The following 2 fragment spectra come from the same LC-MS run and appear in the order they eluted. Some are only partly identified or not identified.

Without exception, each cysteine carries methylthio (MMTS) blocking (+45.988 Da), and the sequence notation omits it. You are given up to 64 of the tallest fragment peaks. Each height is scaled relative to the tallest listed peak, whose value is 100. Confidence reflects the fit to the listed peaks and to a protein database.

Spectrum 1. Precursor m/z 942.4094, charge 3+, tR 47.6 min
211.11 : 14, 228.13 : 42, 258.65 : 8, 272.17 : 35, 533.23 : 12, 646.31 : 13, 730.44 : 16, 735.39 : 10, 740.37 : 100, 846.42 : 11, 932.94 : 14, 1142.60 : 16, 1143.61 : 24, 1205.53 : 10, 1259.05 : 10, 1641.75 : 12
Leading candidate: VQSDQGTEDQQM(ox)EKDQDTVINEDR at M+1 [tentative]; alternatively VQSDQGTEDQQM(ox)EKDQ(deam)DTVINEDR [speculative]
Assignments for the leading candidate:
533.23  y4
646.31  y5
846.42  y7
228.13  b2
211.11  b2-NH3
1259.05  b22-H2O²⁺

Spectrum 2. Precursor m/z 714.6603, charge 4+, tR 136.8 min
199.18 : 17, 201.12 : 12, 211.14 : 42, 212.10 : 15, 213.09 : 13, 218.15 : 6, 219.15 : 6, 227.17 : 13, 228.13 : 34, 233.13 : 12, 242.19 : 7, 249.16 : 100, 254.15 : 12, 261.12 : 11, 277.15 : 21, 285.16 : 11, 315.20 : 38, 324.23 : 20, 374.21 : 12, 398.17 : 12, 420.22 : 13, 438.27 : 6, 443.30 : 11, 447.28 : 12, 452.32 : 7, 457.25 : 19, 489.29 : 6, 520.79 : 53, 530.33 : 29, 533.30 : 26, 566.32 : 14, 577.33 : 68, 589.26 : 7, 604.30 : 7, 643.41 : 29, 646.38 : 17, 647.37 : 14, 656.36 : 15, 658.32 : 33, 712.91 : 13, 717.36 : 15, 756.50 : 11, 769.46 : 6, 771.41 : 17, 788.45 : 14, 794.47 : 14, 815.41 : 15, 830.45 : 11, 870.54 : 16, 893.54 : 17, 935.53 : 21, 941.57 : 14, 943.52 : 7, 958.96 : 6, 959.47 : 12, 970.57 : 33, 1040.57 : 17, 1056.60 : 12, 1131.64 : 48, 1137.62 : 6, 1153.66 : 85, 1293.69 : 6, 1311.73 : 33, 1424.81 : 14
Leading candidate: IYPLIKPGSTVM(ox)LLGTPDANLISKPAK at M+2 [good]
PTMs: oxidation on M12; Molecular formula: C131H221N31O37S; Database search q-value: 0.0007; Source protein: Ubiquitin carboxyl-terminal hydrolase 6 (UBP6, P43593); Organism: Saccharomyces cerevisiae; Residues whose order the peaks leave open: I1-Y2, L4-M12, G15-T16, A26-K27
Assignments:
218.15  y2
315.20  y3
443.30  y4
530.33  y5
643.41  y6
756.50  y7
870.54  y8
941.57  y9
1056.60  y10
1153.66  y11
577.33  y11²⁺
1311.73  y13
656.36  y13²⁺
1424.81  y14
712.91  y14²⁺
769.46  y15²⁺
277.15  b2
374.21  b3
201.12  y2-NH3
647.37  y13-H2O²⁺
1040.57  b20-H2O²⁺
249.16  a2
199.18  internal LI-CO
211.14  internal PL
213.09  internal PD
227.17  internal LI
228.13  internal NL
242.19  internal IK
261.12  internal YP
324.23  internal PLI
398.17  internal PDAN
452.32  internal PLIK
589.26  internal PGSTVM(ox)

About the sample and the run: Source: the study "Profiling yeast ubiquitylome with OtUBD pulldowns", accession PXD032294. The sample was taken from Saccharomyces cerevisiae. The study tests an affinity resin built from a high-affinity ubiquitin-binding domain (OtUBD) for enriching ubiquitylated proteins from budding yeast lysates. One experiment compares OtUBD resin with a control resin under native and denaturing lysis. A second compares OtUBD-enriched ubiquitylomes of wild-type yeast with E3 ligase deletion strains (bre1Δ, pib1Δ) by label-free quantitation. Sample details: material: whole cell lysate, affinity pulldown eluate; medium: YPD; time: mid-exponential phase. Proteins were subjected to digestion with trypsin. For these measurements the instrument was Q Exactive.